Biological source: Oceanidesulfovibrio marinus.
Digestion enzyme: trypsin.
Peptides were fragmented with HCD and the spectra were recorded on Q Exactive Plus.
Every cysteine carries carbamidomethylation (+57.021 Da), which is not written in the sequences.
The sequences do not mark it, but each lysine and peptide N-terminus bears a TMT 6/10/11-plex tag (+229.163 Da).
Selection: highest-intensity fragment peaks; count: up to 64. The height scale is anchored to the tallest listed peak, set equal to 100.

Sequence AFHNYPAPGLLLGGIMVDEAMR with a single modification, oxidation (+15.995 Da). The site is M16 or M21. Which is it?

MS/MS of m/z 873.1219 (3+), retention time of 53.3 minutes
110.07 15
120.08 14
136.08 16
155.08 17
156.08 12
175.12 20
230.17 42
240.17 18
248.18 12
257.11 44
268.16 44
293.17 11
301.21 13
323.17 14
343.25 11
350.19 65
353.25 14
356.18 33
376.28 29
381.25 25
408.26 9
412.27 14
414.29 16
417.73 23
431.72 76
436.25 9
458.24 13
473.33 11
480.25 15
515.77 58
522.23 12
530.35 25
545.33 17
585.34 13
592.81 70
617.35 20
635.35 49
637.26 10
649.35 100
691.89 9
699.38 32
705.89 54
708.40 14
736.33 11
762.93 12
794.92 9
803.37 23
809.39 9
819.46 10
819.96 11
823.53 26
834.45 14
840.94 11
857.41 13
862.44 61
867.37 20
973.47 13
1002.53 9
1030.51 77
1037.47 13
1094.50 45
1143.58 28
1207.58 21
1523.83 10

The modified site is M21, giving AFHNYPAPGLLLGGIMVDEAM(+15.99)R. The evidence from y4 at 522.23, y5 at 637.26 and y6 at 736.33 fits M21 and not M16.

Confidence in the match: 99%
Peak assignments:
110.07,imm. H
120.08,imm. F
136.08,imm. Y
155.08,int(PG)
175.12,y1
230.17,intact tag
268.16,int(PGL)
293.17,b3^2
301.21,b1
323.17,int(PAPG)
350.19,b4^2
381.25,int(PGLL)
431.72,b5^2
436.25,int(PAPGL)
458.24,y4-64
480.25,b6^2
515.77,b7^2
522.23,y4
585.34,b3
592.81,b9^2
637.26,y5
649.35,b10^2
699.38,b4
705.89,b11^2
736.33,y6
803.37,y7-64
819.46,b14^2
819.96,b14^2 M+1
834.45,a5
862.44,b5
867.37,y7
973.47,y9-64
1037.47,y9
1094.50,y10
1143.58,y11-64
1207.58,y11
1523.83,y15-64